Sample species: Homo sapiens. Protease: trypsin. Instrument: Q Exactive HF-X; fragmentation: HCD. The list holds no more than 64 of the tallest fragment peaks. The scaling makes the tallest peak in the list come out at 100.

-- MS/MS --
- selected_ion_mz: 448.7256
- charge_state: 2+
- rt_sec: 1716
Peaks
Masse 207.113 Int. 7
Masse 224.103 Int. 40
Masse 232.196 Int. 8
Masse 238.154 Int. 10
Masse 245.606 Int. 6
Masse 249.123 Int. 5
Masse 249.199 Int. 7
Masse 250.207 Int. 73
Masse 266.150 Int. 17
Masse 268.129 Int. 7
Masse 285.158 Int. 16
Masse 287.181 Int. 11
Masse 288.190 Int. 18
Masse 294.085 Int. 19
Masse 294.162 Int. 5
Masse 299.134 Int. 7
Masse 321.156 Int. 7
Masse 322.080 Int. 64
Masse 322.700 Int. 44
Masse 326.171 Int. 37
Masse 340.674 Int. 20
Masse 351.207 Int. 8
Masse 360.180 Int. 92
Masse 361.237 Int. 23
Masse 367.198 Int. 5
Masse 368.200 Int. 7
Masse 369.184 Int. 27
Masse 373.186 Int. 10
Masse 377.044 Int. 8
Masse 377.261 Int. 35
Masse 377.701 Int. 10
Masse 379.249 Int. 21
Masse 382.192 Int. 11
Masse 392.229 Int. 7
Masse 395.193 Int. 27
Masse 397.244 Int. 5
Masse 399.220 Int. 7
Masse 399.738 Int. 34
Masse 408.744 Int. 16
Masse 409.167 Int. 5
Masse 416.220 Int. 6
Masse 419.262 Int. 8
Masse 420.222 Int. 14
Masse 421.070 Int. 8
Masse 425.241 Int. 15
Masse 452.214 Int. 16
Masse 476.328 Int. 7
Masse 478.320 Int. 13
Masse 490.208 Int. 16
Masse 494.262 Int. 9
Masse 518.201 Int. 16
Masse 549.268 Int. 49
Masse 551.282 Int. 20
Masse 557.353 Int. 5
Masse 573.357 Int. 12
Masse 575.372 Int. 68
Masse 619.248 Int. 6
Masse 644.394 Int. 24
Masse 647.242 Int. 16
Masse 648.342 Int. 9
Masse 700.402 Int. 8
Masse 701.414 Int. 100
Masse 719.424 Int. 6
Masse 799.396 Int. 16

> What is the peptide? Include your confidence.
#1 PGS(ph)PVEVK(+4) - 99%

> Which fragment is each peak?
250.207: y2+, 379.249: y3+, 478.320: y4+, 575.372: y5+, 288.190: y5++, 799.396: y7+, 322.080: b3+, 518.201: b5+, 647.242: b6+, 232.196: y2-H2O+, 361.237: y3-H2O+, 644.394: y6-H3PO4+, 322.700: y6-H3PO4++, 701.414: y7-H3PO4+, 351.207: y7-H3PO4++, 224.103: b3-H3PO4+, 321.156: b4-H3PO4+, 420.222: b5-H3PO4+, 549.268: b6-H3PO4+, 648.342: b7-H3PO4+, 294.085: a3+, 490.208: a5+, 619.248: a6+, 399.738: precursor-H3PO4++, 326.171: internal-PVE, 425.241: internal-PVEV

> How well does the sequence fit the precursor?
Taking 448.7250 as the calculated m/z, the error equals +1.4 ppm.